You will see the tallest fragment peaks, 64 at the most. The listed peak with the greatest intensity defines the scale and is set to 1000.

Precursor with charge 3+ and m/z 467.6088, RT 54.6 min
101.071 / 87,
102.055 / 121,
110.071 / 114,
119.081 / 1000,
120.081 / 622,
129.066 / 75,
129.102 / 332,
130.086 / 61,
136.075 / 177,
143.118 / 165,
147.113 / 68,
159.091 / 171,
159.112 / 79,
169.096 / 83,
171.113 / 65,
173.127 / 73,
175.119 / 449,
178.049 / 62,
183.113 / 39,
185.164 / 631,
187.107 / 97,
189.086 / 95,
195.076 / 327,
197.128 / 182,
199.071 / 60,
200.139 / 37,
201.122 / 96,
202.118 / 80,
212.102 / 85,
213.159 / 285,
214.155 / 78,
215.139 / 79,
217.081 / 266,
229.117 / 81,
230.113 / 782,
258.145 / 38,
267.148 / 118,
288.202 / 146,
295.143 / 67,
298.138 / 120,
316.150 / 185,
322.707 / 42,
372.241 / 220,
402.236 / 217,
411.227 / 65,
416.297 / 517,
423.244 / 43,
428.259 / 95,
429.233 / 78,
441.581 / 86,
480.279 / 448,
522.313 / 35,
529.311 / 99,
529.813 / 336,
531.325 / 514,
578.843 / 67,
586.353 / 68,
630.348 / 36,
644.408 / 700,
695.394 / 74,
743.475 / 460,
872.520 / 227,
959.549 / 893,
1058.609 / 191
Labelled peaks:
| m/z | ion |
|---|---|
| 101.071 | imm Q |
| 102.055 | imm E |
| 159.112 | int(VS-28) |
| 169.096 | int(VS-18) |
| 175.119 | y1 |
| 185.164 | int(IV-28) |
| 187.107 | int(VS) |
| 189.086 | int(SE-28) |
| 199.071 | int(SE-18) |
| 200.139 | y3-17^2+ |
| 201.122 | int(EV-28) |
| 202.118 | a2 |
| 212.102 | b2-18 |
| 213.159 | int(IV) |
| 217.081 | int(SE) |
| 229.117 | int(EV) |
| 230.113 | b2 |
| 288.202 | y2 |
| 298.138 | int(VSE-18) |
| 316.150 | int(VSE) |
| 322.707 | y5^2+ |
| 372.241 | y6^2+ |
| 416.297 | y3 |
| 429.233 | int(IVSE) |
| 480.279 | y8^2+ |
| 529.813 | y9^2+ |
| 531.325 | y4 |
| 586.353 | y10^2+ |
| 644.408 | y5 |
| 743.475 | y6 |
| 872.520 | y7 |
| 959.549 | y8 |
| 1058.609 | y9 |
What it could be: {"TQIVSEVLDKLR": "99%"}
Modified residues: none
Mass error: +0.8 ppm
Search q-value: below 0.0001
Protein: Glutamate/phenylalanine/leucine/valine/L-tryptophan dehydrogenase C-terminal domain-containing protein (PHATRDRAFT_45239, B7FWY4)
Taxon: Phaeodactylum tricornutum
Observed mass: 1399.805 Da
Order taken from the database: T1-Q2

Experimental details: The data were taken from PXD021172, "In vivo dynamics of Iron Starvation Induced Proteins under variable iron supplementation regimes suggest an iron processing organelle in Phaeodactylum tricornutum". Source organism: Phaeodactylum tricornutum. Experimental condition: material: cells. Enzyme: trypsin. Measurements were performed with Q Exactive Plus as the instrument.